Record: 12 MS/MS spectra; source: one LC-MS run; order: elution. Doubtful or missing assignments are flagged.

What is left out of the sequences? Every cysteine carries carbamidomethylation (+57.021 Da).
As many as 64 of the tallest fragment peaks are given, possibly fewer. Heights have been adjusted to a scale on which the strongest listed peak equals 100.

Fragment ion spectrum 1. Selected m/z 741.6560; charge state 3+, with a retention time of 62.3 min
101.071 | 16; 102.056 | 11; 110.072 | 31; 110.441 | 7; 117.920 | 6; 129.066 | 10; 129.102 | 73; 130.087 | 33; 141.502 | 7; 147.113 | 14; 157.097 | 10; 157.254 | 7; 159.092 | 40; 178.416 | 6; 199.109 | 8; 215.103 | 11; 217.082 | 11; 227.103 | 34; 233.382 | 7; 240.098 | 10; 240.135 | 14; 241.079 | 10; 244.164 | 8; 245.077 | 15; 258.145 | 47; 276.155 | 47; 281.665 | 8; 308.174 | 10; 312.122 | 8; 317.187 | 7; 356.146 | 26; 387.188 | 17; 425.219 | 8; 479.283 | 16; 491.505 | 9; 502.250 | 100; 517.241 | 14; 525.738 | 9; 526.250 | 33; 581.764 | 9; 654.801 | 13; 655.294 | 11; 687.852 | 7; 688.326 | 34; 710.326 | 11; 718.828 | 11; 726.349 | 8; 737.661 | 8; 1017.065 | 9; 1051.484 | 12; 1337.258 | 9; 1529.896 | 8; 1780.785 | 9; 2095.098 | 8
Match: KRGHT[+79.9663]ASESDEQQWPEEK isolated at M+1
Probability correct: 85%
Other contenders: KRGHTAS[+79.9663]ESDEQQWPEEK isolated at M+1 [10%]
Same sequence; the site is what is uncertain.
Assignments (first sequence):
immonium Q 101.07
immonium E 102.06
immonium H 110.07
y1-H2O 129.10
y1-NH3 130.09
y1 147.11
immonium W 159.09
int PE-CO 199.11
int SE 217.08
int PE 227.10
int DE 245.08
y2-H2O 258.15
y2 276.16
b5-H3PO4^2 281.67
int PEE 356.15
y3-H2O 387.19
b8-H3PO4^2 425.22
b4 479.28
y4 502.25
b10-H3PO4^2 526.25
b12-H3PO4^2 654.80
y5 688.33
b13-H3PO4^2 718.83
b10-H3PO4 1051.48

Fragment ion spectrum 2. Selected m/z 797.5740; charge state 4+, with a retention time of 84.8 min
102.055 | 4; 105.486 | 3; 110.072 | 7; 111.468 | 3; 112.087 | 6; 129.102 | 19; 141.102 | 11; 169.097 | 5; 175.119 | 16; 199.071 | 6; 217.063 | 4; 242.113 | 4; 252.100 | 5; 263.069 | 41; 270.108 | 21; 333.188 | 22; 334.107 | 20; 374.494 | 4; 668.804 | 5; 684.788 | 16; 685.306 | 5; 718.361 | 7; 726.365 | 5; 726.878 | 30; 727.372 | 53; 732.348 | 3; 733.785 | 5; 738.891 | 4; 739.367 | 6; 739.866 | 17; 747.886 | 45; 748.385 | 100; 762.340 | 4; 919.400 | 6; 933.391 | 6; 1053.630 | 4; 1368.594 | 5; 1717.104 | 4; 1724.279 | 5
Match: M[+15.9949]DAPASGSACSGLNKQEPGGSHGS[+79.9663]ETEDTGR isolated at M+1
Probability correct: 30%
Other contenders: M[+15.9949]DAPASGSACSGLNKQEPGGSHGSET[+79.9663]EDTGR isolated at M+1 [20%]; other [50%]
Same sequence; the site is what is uncertain.
Assignments (first sequence):
immonium E 102.06
immonium H 110.07
immonium R-NH3 112.09
y1 175.12
b2-CH4SO 199.07
b2 263.07
b3-CH4SO 270.11
y3 333.19
b3 334.11
y14-H3PO4^2 684.79
y14^2 733.79
y9-H3PO4 933.39

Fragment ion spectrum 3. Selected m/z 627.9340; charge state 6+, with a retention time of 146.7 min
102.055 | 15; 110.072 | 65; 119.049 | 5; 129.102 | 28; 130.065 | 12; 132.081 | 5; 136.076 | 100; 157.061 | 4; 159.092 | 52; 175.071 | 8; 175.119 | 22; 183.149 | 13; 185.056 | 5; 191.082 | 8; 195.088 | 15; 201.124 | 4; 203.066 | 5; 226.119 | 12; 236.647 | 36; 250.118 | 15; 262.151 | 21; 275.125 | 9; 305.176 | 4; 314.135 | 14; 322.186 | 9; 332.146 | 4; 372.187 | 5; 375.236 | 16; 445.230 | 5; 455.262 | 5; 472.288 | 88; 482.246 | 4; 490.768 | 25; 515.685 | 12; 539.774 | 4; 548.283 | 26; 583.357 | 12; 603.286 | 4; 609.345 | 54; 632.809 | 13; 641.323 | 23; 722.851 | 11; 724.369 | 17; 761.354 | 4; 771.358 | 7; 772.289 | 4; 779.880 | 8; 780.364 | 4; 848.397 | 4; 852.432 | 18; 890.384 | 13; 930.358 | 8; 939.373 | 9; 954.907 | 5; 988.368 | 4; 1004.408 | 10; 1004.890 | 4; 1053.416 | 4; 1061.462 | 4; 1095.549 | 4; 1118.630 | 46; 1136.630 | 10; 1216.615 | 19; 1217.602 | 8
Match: IGHHS[+79.9663]TSDDSSAYRS[+79.9663]VDEVNYWDKQDHPISR isolated at M+1
Probability correct: 15%
Other contenders: IGHHS[+79.9663]TSDDS[+79.9663]SAYRSVDEVNYWDKQDHPISR isolated at M+1 [10%]; IGHHS[+79.9663]TSDDSS[+79.9663]AYRSVDEVNYWDKQDHPISR isolated at M+1 [10%]; IGHHSTS[+79.9663]DDSSAYRS[+79.9663]VDEVNYWDKQDHPISR isolated at M+1 [10%]; other [55%]
Same sequence; the site is what is uncertain.
Assignments (first sequence):
immonium E 102.06
immonium H 110.07
immonium Y 136.08
int SS-H2O 157.06
immonium W 159.09
int SS 175.07
y1 175.12
int SD-H2O 185.06
int GH 195.09
int IS 201.12
int SD 203.07
y4^2 236.65
y2 262.15
int HH 275.13
y5^2 305.18
int GHH 332.15
int DKQ 372.19
y3 375.24
b4 445.23
y4-NH3 455.26
y4 472.29
y8^2 490.77
b9^2 515.69
y9-NH3^2 539.77
y9^2 548.28
y5 609.35
y10-NH3^2 632.81
y10^2 641.32
y11^2 722.85
y6 724.37
y12-NH3^2 771.36
y12^2 779.88
y7 852.43
b17-H3PO4^2 939.37
b17^2 988.37
y9 1095.55

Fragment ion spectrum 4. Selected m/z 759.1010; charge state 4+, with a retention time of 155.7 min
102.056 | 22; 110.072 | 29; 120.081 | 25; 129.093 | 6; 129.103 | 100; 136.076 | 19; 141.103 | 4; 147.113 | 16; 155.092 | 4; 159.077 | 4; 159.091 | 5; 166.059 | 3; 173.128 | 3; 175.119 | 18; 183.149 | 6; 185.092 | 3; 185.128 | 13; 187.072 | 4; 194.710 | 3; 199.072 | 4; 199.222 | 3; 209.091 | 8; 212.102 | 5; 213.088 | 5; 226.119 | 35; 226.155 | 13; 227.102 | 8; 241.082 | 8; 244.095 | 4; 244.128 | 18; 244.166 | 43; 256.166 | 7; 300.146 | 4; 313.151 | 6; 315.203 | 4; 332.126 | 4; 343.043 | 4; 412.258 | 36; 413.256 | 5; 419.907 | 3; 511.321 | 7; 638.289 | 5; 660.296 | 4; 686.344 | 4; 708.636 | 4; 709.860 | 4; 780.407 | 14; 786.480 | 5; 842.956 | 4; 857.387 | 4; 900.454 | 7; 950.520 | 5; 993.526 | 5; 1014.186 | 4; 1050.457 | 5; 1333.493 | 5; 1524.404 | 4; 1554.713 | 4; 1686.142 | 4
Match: DKS[+79.9663]FDDEESVDGNRPSSAASAFKVPAPK isolated at M+2
Probability correct: 80%
Other contenders: DKSFDDEES[+79.9663]VDGNRPSSAASAFKVPAPK isolated at M+2 [5%]
Same sequence; the site is what is uncertain.
Assignments (first sequence):
immonium E 102.06
immonium F 120.08
y1-H2O 129.10
y1 147.11
b2-H2O 226.12
y2-H2O 226.16
b2-NH3 227.10
b2 244.13
y2 244.17
y5^2 256.17
b3-H3PO4 313.15
y3 315.20
y4 412.26
y5 511.32
y7 786.48
y17^2 842.96
y20^2 993.53

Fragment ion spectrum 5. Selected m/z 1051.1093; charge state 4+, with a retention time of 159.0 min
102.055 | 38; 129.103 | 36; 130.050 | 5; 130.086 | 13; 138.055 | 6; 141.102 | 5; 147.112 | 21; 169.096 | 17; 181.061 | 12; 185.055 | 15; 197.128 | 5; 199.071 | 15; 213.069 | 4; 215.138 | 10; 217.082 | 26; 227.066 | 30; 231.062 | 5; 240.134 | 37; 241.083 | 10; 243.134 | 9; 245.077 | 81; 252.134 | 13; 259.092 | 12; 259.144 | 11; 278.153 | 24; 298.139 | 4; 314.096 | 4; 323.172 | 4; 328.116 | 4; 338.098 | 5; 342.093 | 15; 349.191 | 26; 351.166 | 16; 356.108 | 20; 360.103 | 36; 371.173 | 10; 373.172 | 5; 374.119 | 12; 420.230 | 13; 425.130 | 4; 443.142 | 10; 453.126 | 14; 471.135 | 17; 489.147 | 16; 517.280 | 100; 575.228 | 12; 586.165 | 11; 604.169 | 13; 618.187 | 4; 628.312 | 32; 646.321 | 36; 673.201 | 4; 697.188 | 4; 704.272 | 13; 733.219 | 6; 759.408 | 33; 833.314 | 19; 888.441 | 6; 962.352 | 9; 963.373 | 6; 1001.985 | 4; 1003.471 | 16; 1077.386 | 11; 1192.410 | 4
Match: KEDSDEEEDDDS[+79.9663]EEDEEDDEDEDEDEDEIEPAAMK isolated at M+2
Probability correct: 90%
Assignments:
immonium E 102.06
y1-H2O 129.10
y1-NH3 130.09
int PA-CO 141.10
y1 147.11
int PA 169.10
int EI-CO 215.14
int ED-CO 217.08
int ED-H2O 227.07
int DD 231.06
b2-H2O 240.13
int EE-H2O 241.08
int EI 243.13
int ED 245.08
int EE 259.09
y5^2 259.14
y2 278.15
int EPA 298.14
int EDD-H2O 342.09
y3 349.19
int DEE-H2O 356.11
int EDD 360.10
int PAAM 371.17
b3 373.17
int DEE 374.12
y4 420.23
int EEDD 489.15
y5 517.28
b5 575.23
y6-H2O 628.31
y6 646.32
b6 704.27
y7 759.41
b7 833.31
y8 888.44
b8 962.35
y9 1003.47
b9 1077.39
b10 1192.41

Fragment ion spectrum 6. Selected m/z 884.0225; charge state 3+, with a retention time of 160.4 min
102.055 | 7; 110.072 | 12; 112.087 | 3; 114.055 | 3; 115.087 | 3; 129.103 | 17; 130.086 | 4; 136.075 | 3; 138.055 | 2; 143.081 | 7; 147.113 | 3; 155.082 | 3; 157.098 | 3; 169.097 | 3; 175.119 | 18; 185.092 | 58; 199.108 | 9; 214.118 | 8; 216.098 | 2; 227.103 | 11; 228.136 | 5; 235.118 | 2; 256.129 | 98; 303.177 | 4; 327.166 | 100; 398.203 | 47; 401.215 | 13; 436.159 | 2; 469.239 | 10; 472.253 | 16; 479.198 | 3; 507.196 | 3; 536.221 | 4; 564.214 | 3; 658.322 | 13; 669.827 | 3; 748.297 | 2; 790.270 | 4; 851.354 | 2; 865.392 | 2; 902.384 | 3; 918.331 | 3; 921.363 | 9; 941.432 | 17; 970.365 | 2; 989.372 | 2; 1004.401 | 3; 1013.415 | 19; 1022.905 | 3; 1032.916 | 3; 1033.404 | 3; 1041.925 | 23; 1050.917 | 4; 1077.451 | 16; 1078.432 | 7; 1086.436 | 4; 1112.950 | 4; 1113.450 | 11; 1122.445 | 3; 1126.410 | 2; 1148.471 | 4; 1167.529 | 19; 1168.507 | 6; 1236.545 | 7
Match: AAAAAAGPS[+79.9663]PGSGPGDS[+79.9663]PEGPEGEAPER isolated at M+1
Probability correct: 85%
Other contenders: other [15%]
Assignments:
immonium E 102.06
immonium R-NH3 112.09
a2 115.09
b2 143.08
y1 175.12
b3 214.12
y3 401.22
y4 472.25
y6 658.32
b9 748.30
b11 902.38
y9 941.43
y11 1167.53
y12-H3PO4 1236.55

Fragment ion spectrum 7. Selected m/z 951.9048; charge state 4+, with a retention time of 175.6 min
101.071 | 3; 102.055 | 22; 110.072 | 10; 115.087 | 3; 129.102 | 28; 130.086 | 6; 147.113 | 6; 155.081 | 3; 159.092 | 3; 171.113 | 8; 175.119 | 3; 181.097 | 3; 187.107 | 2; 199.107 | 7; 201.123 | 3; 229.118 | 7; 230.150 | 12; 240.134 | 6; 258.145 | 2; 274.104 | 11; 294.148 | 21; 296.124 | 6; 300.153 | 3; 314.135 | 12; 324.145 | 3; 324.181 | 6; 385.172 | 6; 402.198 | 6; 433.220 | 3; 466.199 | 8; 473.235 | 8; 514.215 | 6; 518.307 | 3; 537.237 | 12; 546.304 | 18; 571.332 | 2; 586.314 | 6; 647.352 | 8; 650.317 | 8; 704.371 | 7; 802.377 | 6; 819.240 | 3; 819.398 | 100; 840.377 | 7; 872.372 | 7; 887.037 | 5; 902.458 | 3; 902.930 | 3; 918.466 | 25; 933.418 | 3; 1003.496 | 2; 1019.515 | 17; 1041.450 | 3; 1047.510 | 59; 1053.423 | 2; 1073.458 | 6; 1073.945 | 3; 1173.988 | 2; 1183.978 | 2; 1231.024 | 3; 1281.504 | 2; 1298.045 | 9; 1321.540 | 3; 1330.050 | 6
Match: REFITGDVEPTDAESEWHS[+79.9663]ENEEEEKLAGDM[+15.9949]K isolated at M+1
Probability correct: 75%
Other contenders: REFITGDVEPTDAES[+79.9663]EWHSENEEEEKLAGDM[+15.9949]K isolated at M+1 [15%]
Same sequence; the site is what is uncertain.
Assignments (first sequence):
immonium E 102.06
immonium H 110.07
y1-H2O 129.10
y1-NH3 130.09
y1 147.11
immonium W 159.09
int PT-CO 171.11
int PT-H2O 181.10
int PT 199.11
int VE-CO 201.12
int VE 229.12
y2-CH4SO 230.15
int EK-H2O 240.13
int EK 258.15
int TGD 274.10
y2 294.15
int PTD-H2O 296.12
int PTD 314.14
int WH 324.15
b5^2 324.18
int PTDA 385.17
y4-CH4SO 402.20
b3 433.22
y4 466.20
y5-CH4SO 473.24
int PTDAE 514.22
a4 518.31
y5 537.24
b4 546.30
b5 647.35
y6 650.32
b6 704.37
b7-NH3 802.38
b7 819.40
y15-H3PO4^2 872.37
b8 918.47
a9 1019.52
b9 1047.51
y18-H3PO4^2 1073.46
y23-H3PO4^2 1330.05

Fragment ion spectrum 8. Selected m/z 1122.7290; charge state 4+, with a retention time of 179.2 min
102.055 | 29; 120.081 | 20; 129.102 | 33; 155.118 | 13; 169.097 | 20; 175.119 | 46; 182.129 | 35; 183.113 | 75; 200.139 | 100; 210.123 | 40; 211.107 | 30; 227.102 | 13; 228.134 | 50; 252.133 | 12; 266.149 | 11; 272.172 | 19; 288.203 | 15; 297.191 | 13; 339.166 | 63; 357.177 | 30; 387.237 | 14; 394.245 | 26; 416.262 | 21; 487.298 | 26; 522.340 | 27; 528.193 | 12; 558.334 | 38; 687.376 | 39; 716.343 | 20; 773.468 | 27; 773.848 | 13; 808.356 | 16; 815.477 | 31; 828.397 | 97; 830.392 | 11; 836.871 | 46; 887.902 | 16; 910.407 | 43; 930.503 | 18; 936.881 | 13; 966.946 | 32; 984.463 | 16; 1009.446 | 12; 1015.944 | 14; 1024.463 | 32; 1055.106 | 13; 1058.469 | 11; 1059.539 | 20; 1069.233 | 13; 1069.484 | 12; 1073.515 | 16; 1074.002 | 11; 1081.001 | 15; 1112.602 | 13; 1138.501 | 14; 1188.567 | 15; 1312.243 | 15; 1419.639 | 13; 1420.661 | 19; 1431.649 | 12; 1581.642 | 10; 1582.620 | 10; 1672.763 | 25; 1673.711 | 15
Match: QVEPPAKKPAT[+79.9663]PAEDDEDDDIDLFGS[+79.9663]DNEEEDKEAAQLR isolated at M+1
Probability correct: 99%
Assignments:
immonium E 102.06
immonium F 120.08
int PA 169.10
y1 175.12
a2 200.14
b2-H2O 210.12
b2-NH3 211.11
int EP 227.10
b2 228.13
int PPA 266.15
y2 288.20
int PAK 297.19
b3-H2O 339.17
b3 357.18
int PPAK 394.25
y3 416.26
y4 487.30
int PPAKK 522.34
int PAEDD 528.19
y5 558.33
y6 687.38
y12^2 716.34
y13^2 773.85
y14-H3PO4^2 808.36
y7 815.48
y15-H3PO4^2 836.87
y16-H3PO4^2 910.41
y8 930.50
y17-H3PO4^2 966.95
y17^2 1015.94
y18-H3PO4^2 1024.46
y9 1059.54
y19-H3PO4^2 1081.00
y28-H3PO4^2 1581.64

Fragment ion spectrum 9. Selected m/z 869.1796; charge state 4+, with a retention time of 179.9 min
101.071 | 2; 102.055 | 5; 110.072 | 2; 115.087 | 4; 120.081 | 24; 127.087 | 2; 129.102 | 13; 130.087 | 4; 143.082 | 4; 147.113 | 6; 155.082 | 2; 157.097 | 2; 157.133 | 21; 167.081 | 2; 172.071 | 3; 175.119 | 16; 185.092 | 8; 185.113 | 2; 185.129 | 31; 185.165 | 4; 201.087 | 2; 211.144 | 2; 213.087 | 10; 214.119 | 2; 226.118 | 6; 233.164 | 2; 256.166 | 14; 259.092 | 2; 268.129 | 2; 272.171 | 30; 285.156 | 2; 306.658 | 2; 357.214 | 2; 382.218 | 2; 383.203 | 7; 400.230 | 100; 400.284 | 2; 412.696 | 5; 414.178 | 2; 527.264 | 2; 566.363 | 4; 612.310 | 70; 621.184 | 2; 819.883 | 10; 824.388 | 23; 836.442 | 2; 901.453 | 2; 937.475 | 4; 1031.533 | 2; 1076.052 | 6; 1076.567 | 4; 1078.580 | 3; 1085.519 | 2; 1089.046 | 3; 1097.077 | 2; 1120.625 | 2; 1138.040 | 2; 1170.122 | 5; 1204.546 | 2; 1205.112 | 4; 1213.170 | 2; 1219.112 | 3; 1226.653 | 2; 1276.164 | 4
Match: LAAAEETAVS[+79.9663]PRKS[+79.9663]PRPAGPQLFLPDPDPQR isolated at M+2
Probability correct: 60%
Other contenders: LAAAEET[+79.9663]AVS[+79.9663]PRKSPRPAGPQLFLPDPDPQR isolated at M+2 [15%]; LAAAEET[+79.9663]AVSPRKS[+79.9663]PRPAGPQLFLPDPDPQR isolated at M+2 [15%]
Same sequence; the site is what is uncertain.
Assignments (first sequence):
immonium Q 101.07
immonium E 102.06
int AA-CO 115.09
immonium F 120.08
int GP-CO 127.09
int AA 143.08
int GP 155.08
a2 157.13
y1 175.12
int PD-CO 185.09
b2 185.13
int AE 201.09
int LP 211.14
int PD 213.09
int AAA 214.12
int PQ 226.12
b3 256.17
int EE 259.09
y5^2 306.66
y3-H2O 382.22
y3-NH3 383.20
y3 400.23
y7^2 412.70
y5 612.31
y7 824.39
y8 937.48
b21-H3PO4^2 1089.05
b21^2 1138.04
b23-H3PO4^2 1219.11

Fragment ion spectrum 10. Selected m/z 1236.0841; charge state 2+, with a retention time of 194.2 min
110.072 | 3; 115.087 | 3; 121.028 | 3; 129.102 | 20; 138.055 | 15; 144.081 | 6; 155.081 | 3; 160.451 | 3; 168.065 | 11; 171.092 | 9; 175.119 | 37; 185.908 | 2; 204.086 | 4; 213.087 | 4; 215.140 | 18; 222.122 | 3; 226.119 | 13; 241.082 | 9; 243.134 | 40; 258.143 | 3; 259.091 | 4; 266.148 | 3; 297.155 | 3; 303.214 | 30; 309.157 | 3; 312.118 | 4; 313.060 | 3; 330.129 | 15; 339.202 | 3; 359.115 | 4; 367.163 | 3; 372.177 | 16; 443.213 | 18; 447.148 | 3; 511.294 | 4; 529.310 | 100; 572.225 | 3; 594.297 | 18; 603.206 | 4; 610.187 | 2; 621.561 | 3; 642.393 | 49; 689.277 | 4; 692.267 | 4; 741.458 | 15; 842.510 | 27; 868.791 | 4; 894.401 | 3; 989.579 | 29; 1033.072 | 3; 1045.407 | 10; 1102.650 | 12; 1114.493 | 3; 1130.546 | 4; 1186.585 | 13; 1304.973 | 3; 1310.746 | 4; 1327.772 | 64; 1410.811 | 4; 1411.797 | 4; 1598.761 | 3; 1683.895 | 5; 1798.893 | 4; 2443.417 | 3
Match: IEEAMDGSET[+79.9663]PQLFTVLPEKR isolated at M+1
Probability correct: 85%
Other contenders: IEEAMDGS[+79.9663]ETPQLFTVLPEKR isolated at M+1 [15%]
Same sequence; the site is what is uncertain.
Assignments (first sequence):
y1 175.12
a2 215.14
int PQ 226.12
int EE-H2O 241.08
b2 243.13
int EK 258.14
int EE 259.09
y2 303.21
int EEA-H2O 312.12
int EEA 330.13
int PQL 339.20
b3 372.18
b4 443.21
y4-H2O 511.29
y4 529.31
y5 642.39
b6 689.28
y6 741.46
y7 842.51
y8 989.58
b10-H3PO4 1045.41
p-H3PO4^2 1186.59
y11-NH3 1310.75
y11 1327.77
y12-H3PO4 1410.81
y15-H3PO4 1683.90

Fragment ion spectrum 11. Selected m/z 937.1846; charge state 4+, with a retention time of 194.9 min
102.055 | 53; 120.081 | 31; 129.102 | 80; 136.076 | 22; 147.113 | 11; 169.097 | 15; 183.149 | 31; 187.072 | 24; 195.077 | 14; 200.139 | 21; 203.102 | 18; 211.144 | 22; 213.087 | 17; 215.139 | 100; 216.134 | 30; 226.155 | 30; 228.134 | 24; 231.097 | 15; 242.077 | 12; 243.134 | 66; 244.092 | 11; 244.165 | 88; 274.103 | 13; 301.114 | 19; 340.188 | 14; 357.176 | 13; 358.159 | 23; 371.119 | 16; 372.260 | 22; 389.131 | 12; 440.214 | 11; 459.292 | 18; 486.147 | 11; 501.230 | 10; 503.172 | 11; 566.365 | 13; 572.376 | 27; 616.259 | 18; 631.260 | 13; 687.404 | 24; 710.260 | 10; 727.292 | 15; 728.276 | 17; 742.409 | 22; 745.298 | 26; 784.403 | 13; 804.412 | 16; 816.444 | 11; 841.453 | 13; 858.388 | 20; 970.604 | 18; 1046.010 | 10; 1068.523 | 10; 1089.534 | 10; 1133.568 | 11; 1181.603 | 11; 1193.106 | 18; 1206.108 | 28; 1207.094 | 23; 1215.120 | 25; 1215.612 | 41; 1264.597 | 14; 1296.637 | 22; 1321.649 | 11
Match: IEDSGENLETEPLESQ[+0.9840]DRELLDT[+79.9663]SFEDLSKPK isolated at M+1
Probability correct: 40%
Other contenders: IEDSGENLETEPLESQDRELLDTS[+79.9663]FEDLSKPK isolated at M+2 [20%]; IEDSGENLETEPLESQDRELLDT[+79.9663]SFEDLSKPK isolated at M+2 [15%]; IEDSGENLETEPLES[+79.9663]QDRELLDTSFEDLSKPK isolated at M+2 [10%]
Assignments (first sequence):
immonium E 102.06
immonium F 120.08
y1-H2O 129.10
y1 147.11
int PL-CO 183.15
int GE 187.07
int NL-CO 200.14
int ET-CO 203.10
int PL 211.14
int ET-H2O 213.09
a2 215.14
int SK 216.13
y2-H2O 226.16
int NL 228.13
int ET 231.10
b2 243.13
int EN 244.09
y2 244.17
int SGE 274.10
int GEN 301.11
int EPL 340.19
int ENL 357.18
b3 358.16
y3 372.26
int EDSG 389.13
y4 459.29
y5 572.38
b6 631.26
y6 687.40
b7-H2O 727.29
b7-NH3 728.28
b7 745.30
y7 816.44
b8 858.39
y18-H3PO4^2 1046.01
y21-H3PO4^2 1215.61
y21^2 1264.60

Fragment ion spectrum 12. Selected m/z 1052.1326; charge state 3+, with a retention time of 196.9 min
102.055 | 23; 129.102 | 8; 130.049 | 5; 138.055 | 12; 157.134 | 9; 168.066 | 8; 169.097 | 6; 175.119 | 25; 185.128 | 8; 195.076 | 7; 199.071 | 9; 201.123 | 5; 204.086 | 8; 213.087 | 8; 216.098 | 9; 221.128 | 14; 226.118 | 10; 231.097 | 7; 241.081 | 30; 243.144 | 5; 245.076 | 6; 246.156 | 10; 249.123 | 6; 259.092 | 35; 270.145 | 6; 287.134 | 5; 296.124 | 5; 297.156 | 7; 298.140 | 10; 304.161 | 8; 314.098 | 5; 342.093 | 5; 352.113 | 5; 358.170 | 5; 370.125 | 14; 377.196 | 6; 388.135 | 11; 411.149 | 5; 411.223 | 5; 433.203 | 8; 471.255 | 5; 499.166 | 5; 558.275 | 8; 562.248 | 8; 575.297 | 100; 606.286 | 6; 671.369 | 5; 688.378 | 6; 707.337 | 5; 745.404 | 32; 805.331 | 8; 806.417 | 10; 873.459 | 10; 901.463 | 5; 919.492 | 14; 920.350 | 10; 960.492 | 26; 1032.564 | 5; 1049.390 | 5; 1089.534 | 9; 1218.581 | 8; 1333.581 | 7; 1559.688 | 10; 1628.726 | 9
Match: TFNKDTVIIVS[+79.9663]EPS[+79.9663]EDEESQGLPTMAR isolated at M+1
Probability correct: 99%
Assignments:
immonium E 102.06
y1 175.12
int TV 201.12
int SQ 216.10
a2 221.13
int EE-CO 231.10
int EE-H2O 241.08
int NK 243.14
int ED 245.08
y2 246.16
b2 249.12
int EE 259.09
int NKD 358.17
y3 377.20
y5-NH3 558.28
y5 575.30
b5 606.29
y6 688.38
b6 707.34
y7 745.40
y8 873.46
b8 919.49
y9 960.49
b9 1032.56
y10 1089.53
y11 1218.58
y15-H3PO4 1628.73

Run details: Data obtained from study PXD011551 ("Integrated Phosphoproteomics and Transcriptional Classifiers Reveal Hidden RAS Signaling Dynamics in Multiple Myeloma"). Source organism: Homo sapiens. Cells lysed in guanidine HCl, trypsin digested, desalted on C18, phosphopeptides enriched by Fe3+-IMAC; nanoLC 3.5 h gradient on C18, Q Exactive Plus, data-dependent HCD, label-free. The sample: health: multiple myeloma; strain: MM.1S; extract: phosphopeptide enrichment (Fe3+-IMAC). The enzyme used for digestion was trypsin. Measured on Q Exactive Plus (HCD).